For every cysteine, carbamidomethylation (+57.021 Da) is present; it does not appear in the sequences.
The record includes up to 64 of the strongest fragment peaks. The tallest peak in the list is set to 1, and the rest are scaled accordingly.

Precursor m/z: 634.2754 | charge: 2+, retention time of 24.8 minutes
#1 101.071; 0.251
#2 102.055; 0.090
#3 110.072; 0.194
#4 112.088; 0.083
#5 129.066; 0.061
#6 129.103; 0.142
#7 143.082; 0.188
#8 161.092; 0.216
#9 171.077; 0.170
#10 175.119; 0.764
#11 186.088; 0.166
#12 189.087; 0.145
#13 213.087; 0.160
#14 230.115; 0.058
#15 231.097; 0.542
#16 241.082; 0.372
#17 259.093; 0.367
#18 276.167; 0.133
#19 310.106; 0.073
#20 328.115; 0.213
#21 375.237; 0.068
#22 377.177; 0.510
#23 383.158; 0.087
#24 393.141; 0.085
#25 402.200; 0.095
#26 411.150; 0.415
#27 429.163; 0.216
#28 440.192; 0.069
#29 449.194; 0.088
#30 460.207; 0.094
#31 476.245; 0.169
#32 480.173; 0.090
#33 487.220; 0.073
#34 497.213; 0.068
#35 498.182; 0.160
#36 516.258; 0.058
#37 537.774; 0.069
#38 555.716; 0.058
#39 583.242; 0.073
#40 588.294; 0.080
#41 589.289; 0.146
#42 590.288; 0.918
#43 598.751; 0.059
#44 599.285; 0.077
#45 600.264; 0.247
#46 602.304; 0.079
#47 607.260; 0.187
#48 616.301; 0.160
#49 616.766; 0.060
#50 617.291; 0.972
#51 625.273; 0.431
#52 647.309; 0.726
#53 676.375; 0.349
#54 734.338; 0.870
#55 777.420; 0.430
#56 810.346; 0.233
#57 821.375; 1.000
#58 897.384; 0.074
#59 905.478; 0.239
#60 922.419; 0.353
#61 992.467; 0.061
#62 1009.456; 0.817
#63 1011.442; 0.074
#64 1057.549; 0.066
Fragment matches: 175.12 = y1, 377.18 = y3, 476.25 = y4, 590.29 = y5, 647.31 = y6, 734.34 = y7, 821.38 = y8, 922.42 = y9, 1009.46 = y10, 259.09 = b2, 241.08 = b2-H2O, 328.12 = b3-H2O, 429.16 = b4-H2O, 102.06 = a1, 231.10 = a2, 625.27 = parent-H2O++, 161.09 = int(ST-CO), 171.08 = int(ST-H2O), 189.09 = int(ST), 112.09 = imm. R-NH3
Best match: EESTSSGNVSN(deam)R (almost certain)
Protein match: Transcription elongation factor A protein 1 (TCEA1, P23193); Residues: 105-116; Protein's organism: Homo sapiens; Observed mass: 1266.536 Da

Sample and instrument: Sample: Homo sapiens. Sample conditions: material: glioblastoma cell line cells. The fragmentation method was HCD.